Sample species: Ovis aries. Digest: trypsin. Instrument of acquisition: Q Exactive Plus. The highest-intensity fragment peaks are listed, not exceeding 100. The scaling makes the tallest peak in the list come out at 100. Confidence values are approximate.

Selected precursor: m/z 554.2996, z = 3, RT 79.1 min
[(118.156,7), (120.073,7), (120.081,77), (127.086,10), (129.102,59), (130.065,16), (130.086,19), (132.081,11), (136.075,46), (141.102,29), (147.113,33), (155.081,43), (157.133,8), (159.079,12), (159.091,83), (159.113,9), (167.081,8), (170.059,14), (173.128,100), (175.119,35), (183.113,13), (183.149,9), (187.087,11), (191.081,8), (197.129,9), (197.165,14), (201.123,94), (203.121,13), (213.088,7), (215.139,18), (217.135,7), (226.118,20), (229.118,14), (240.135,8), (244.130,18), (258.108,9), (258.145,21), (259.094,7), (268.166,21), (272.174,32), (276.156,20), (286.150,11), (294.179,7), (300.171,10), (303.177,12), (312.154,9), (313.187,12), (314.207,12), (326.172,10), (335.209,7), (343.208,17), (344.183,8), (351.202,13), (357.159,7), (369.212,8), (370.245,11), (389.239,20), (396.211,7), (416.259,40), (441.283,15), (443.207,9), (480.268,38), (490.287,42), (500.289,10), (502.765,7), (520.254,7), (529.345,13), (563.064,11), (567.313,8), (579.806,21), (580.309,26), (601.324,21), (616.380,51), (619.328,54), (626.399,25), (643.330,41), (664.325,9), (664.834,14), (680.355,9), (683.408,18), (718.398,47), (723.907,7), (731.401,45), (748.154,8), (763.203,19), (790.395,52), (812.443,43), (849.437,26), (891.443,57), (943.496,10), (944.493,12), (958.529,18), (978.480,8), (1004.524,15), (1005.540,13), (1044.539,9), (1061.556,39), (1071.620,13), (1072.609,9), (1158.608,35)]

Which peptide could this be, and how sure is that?
KIQALEEMVETLEK [99%]

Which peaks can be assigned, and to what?
129.10 is y1-H2O, 130.09 is y1-NH3, 147.11 is y1, 258.15 is y2-H2O, 276.16 is y2, 370.25 is b3, 389.24 is y3, 441.28 is b4, 490.29 is y4, 601.32 is y5-H2O, 619.33 is y5, 683.41 is b6, 718.40 is y6, 849.44 is y7, 943.50 is b8, 944.49 is b8 iso1, 978.48 is y8

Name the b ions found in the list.
b3, b4, b6 and b8.

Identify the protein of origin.
UBX domain-containing protein 11 (JEQ12_010067, A0A836D604), residues 103 to 116 (other genes whose proteins hold it: 1).

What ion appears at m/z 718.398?
m/z 718.398 represents y6, namely the last 6 residues (VETLEK), charge 1+.